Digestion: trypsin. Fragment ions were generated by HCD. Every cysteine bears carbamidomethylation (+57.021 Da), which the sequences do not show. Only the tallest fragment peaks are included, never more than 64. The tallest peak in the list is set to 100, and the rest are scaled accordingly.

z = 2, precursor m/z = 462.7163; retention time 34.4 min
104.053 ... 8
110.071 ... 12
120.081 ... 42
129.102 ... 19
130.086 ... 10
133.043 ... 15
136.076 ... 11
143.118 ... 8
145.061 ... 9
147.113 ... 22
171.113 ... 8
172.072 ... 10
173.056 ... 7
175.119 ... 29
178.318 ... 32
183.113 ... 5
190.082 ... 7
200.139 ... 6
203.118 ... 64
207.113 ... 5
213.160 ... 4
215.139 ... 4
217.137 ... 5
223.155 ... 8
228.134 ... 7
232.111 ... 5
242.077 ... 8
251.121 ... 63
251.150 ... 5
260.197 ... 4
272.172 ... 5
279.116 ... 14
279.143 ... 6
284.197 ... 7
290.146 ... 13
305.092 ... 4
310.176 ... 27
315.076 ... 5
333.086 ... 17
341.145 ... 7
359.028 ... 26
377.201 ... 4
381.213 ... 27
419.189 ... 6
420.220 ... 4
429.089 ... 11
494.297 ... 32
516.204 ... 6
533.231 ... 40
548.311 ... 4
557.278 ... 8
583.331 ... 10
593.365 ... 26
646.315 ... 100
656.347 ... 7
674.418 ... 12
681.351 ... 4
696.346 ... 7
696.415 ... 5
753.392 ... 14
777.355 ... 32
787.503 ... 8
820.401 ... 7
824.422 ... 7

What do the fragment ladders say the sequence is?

Given a precursor m/z of 462.7163 and a charge of 2+, the neutral mass equals 923.418 Da.

Beginning at water plus a proton (19.018), read the y ions from the C-terminus:
y1 175.119: +156.101 = R
y2 290.146: +115.027 = D
y3 419.189: +129.043 = E
y4 533.231: +114.042 = N
y5 646.315: +113.084 = L/I
y6 777.355: +131.040 = M
Mass difference, last y ion to MH+: 147.07 = F

This spectrum was matched to FMINEDR, which has a computed mass of 923.417 Da. Telling L from I takes more than these masses.

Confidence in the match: firm
Assigned peaks: 175.12 y1 | 290.15 y2 | 419.19 y3 | 533.23 y4 | 646.32 y5 | 777.36 y6 | 279.12 b2 | 516.20 y4-NH3 | 251.12 a2 | 104.05 imm M | 120.08 imm F
Probably mixed in: DGCVIAYK/2 at m/z 463.23, with 147.11 y1 | 173.06 b2 | 310.18 y2 | 333.09 b3 | 381.21 y3 | 494.30 y4 | 593.37 y5 | 753.39 y6